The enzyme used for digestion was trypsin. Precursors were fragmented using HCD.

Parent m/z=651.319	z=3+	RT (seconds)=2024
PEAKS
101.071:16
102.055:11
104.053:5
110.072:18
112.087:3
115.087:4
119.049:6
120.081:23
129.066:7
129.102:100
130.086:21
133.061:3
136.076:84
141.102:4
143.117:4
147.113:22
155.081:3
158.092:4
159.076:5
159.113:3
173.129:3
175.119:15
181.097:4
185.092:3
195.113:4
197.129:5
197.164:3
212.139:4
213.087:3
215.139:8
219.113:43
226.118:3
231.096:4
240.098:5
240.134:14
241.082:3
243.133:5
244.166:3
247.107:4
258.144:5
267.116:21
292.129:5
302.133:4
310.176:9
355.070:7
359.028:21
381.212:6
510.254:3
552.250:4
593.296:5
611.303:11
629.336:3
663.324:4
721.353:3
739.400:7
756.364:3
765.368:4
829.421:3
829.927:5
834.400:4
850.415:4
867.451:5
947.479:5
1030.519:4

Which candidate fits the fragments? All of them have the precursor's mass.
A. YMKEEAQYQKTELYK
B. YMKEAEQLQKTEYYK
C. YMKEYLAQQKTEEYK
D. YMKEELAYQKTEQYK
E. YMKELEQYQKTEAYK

Selected: E, YMKELEQYQKTEAYK.

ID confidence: 0.99
Identified fragments: 129.102 is y(1)-H2O | 136.076 is Y immonium | 147.113 is y(1) | 267.116 is a(2) | 130.086 is y(1)-NH3 | 101.071 is Q immonium | 102.055 is E immonium | 611.303 is y(5) | 310.176 is y(2) | 739.400 is y(6) | 381.212 is y(3) | 829.927 is y(13)²⁺ iso1 | 867.451 is y(7) | 104.053 is M immonium | 593.296 is y(5)-H2O | 1030.519 is y(8) | 552.250 is b(4) | 850.415 is y(7)-NH3 | 302.133 is internal TEA | 765.368 is y(12)²⁺ | 829.421 is y(13)²⁺ | 756.364 is y(12)-H2O²⁺ | 510.254 is y(4)